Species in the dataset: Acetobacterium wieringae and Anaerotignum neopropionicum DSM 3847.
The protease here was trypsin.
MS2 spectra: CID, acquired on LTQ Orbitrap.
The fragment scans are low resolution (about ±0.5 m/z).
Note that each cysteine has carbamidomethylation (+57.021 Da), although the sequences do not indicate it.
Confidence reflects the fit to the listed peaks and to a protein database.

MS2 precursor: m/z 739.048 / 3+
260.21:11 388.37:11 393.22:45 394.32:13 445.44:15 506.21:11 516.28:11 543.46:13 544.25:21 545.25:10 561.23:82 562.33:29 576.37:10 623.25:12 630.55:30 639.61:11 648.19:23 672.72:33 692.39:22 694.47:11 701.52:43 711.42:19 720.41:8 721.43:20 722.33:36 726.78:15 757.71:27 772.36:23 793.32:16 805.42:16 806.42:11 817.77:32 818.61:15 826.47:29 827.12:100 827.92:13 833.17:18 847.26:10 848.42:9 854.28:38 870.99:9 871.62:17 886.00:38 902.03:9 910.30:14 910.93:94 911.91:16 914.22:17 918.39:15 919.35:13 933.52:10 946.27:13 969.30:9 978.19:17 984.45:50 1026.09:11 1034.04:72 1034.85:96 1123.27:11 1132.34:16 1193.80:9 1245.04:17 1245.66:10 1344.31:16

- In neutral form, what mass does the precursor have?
  Taking the proton mass 1.00728 off the m/z and then multiplying by 3 gives 2214.122 Da.

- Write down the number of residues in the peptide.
  The peptide is 22 residues long.

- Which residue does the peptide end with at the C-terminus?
  Residue: lysine (K).

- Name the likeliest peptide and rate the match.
  - SGETEDTIIADIVVAANAGQIK | 0.90

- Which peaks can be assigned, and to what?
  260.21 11 y_2
388.37 11 y_3
393.22 45 n/a
394.32 13 n/a
445.44 15 y_4
506.21 11 n/a
516.28 11 y_5
543.46 13 n/a
544.25 21 n/a
545.25 10 n/a
561.23 82 n/a
562.33 29 n/a
576.37 10 n/a
623.25 12 b_12 2+
630.55 30 y_6
639.61 11 n/a
648.19 23 n/a
672.72 33 b_13 2+
692.39 22 y_14 2+ or a_7
694.47 11 n/a
701.52 43 y_7
711.42 19 n/a
720.41 8 b_7
721.43 20 n/a
722.33 36 b_14 2+
726.78 15 n/a
757.71 27 n/a
772.36 23 y_8
793.32 16 n/a
805.42 16 a_8
806.42 11 n/a
817.77 32 n/a
818.61 15 n/a
826.47 29 n/a
827.12 100 n/a
827.92 13 n/a
833.17 18 n/a
847.26 10 n/a
848.42 9 n/a
854.28 38 n/a
870.99 9 n/a
871.62 17 y_9
886.00 38 b_18 2+
902.03 9 n/a
910.30 14 n/a
910.93 94 n/a
911.91 16 n/a
914.22 17 n/a
918.39 15 n/a
919.35 13 n/a
933.52 10 n/a
946.27 13 n/a
969.30 9 n/a
978.19 17 n/a
984.45 50 n/a
1026.09 11 b_21-H2O 2+
1034.04 72 n/a
1034.85 96 b_21 2+
1123.27 11 n/a
1132.34 16 n/a
1193.80 9 n/a
1245.04 17 n/a
1245.66 10 b_12
1344.31 16 n/a

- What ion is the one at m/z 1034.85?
  That's b_21 2+ at m/z 1034.85, in other words the first 21 residues (SGETEDTIIADIVVAANAGQI), charge 2+.